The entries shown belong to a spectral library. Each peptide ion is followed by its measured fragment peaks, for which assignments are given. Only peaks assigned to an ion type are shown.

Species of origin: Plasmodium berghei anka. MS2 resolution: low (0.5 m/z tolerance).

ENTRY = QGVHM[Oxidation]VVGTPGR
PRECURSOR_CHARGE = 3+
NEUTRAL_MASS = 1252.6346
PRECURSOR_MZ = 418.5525
peak_mz	Height	assignment
175.2	0.46	y1
232.1	0.13	y2
329.2	0.61	y3
487.2	1.00	y5
488.2	0.29	y5 iso1
569.3	0.12	b5
586.3	0.40	y6
685.4	0.15	y7
Probability: 99%

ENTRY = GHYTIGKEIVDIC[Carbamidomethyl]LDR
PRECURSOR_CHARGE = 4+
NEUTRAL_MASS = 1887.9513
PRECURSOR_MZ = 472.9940
peak_mz	Height	assignment
158.1	0.08	y1-NH3
167.1	0.14	a2
175.1	0.53	y1
195.1	0.59	b2
273.1	0.14	y2-NH3
282.2	0.12	y4++
290.1	0.34	y2
358.1	0.24	b3
359.0	0.08	b3 iso1
403.2	0.86	y3
404.2	0.17	y3 iso1
434.9	0.11	b8-H2O++
441.1	0.10	b4-H2O
443.6	0.11	b8++
459.1	0.17	b4
500.2	0.17	b9++
549.9	0.07	b10++
554.2	0.13	b5-H2O
563.2	1.00	y4
564.1	0.28	y4 iso1
607.3	0.17	b11++
629.2	0.06	b6
676.2	0.09	y5
868.3	0.08	b8-H2O
886.3	0.10	b8
Probability: 99%